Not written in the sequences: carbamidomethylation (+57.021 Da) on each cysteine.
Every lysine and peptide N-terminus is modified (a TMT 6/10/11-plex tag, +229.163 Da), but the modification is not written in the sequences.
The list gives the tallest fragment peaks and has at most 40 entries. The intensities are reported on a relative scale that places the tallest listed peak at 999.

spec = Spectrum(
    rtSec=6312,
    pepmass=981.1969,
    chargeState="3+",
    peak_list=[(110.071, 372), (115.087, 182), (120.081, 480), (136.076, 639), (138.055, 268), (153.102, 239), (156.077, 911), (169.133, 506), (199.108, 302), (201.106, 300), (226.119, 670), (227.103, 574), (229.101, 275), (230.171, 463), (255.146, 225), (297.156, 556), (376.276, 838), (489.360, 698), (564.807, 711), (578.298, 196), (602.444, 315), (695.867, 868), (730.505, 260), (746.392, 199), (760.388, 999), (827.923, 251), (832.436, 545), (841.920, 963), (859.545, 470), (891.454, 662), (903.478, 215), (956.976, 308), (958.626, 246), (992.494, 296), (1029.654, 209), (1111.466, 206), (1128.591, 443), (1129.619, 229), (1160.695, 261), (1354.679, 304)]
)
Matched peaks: 120.081 (imm F), 136.076 (imm Y), 199.108 (internal EP-CO), 227.103 (internal EP), 230.171 (whole tag), 376.276 (y1), 489.360 (y2), 602.444 (y3), 695.867 (b8^2), 730.505 (y4), 760.388 (b9^2), 841.920 (b10^2), 859.545 (y5), 891.454 (b11^2), 956.976 (b12^2), 992.494 (b13^2), 1029.654 (y7), 1160.695 (y8)
Best candidate: KEPAEDFDEYVMAVEQIIK
Est. probability: 99%
Could also be: none found
Chemical formula: C125[13C]12H216N25[15N]3O40S
Calculated monoisotopic mass: 2940.5763 Da
Precursor mass error: -2.5 ppm
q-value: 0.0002
From protein: Complement C3 (C3, A0A8C0NYP3)
Taxon: Canis lupus
Observed mass: 2940.569 Da
Order taken from the database: K1-D8

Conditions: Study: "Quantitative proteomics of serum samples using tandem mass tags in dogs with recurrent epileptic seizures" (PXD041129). The sample was obtained from Canis lupus. Sample details: material: serum. The enzyme used for digestion was trypsin. The mass spectrometer was Q Exactive.